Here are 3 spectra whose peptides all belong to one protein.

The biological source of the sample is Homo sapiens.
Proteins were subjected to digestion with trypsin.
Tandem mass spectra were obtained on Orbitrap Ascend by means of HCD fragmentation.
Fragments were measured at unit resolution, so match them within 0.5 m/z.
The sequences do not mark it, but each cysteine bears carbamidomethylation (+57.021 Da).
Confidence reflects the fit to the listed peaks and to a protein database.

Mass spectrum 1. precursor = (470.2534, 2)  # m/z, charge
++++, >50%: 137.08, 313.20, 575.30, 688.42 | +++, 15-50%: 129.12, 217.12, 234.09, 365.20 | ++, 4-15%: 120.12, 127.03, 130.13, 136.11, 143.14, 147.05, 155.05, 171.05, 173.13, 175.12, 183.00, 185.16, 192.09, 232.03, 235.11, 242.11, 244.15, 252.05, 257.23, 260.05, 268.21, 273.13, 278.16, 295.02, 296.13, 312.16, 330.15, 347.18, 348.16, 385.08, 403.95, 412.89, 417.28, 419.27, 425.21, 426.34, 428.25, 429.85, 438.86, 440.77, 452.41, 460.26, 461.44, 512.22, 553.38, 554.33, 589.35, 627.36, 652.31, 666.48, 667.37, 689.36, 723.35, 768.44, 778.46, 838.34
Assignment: DK[Label:13C(6)15N(2)]LFDQR[Label:13C(6)15N(4)] 99%
Fragment ions: y1 = 185.16; y2 = 313.20; y3 = 428.25; y4 = 575.30; y5 = 688.42; y6++ = 412.89; b2 = 252.05; b3 = 365.20; b4 = 512.22; b5 = 627.36; b2-H2O = 234.09; b3-H2O = 347.18; parent-H2O++ = 461.44; immonium F = 120.12; y5 iso1 = 689.36

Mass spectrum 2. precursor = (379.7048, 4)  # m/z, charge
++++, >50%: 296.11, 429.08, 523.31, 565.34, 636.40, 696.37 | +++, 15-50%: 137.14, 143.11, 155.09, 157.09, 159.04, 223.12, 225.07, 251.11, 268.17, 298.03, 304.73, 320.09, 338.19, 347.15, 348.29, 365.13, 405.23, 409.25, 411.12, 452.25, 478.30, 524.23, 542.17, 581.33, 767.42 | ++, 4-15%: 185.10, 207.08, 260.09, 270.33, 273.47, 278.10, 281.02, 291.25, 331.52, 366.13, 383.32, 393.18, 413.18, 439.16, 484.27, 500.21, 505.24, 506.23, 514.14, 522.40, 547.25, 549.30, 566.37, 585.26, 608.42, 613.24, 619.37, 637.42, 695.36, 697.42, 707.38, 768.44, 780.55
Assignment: LASHLNLAMCHLK[Label:13C(6)15N(2)] 99%
Fragment ions: y1 = 155.09; y2 = 268.17; y3 = 405.23; y4 = 565.34; y5 = 696.37; y6 = 767.42; b2 = 185.10; b4 = 409.25; b5 = 522.40; b6 = 636.40; b8++ = 411.12; y1-H2O = 137.14; y4 iso1 = 566.37; b6 iso1 = 637.42; y5 iso1 = 697.42; y6 iso1 = 768.44

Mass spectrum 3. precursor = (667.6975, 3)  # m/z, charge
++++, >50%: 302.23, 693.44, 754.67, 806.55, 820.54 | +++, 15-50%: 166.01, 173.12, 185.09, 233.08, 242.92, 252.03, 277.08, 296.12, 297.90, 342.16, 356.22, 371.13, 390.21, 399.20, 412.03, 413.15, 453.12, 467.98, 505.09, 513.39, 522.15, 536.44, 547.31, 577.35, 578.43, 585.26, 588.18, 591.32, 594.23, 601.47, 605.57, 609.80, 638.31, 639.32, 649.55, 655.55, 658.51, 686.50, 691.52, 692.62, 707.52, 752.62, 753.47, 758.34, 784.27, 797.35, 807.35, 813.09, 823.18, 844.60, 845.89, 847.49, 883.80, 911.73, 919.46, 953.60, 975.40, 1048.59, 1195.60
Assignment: IPPNATLVFEVELFEFK[Label:13C(6)15N(2)] 99%
Fragment ions: y2 = 302.23; y4 = 578.43; y5 = 691.52; y6 = 820.54; y7 = 919.46; y8 = 1048.59; y9 = 1195.60; y14++ = 847.49; b6 = 594.23; b7 = 707.52; b8 = 806.55; b9 = 953.60; b11++ = 591.32; b6-NH3 = 577.35; b8 iso1 = 807.35

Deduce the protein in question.
Peptidyl-prolyl cis-trans isomerase FKBP4 (FKBP4, Q02790).

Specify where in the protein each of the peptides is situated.
IPPNATLVFEVELFEFK (122-138), DKLFDQR (180-186), LASHLNLAMCHLK (319-331).

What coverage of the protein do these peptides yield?
37 of its 459 residues (8%).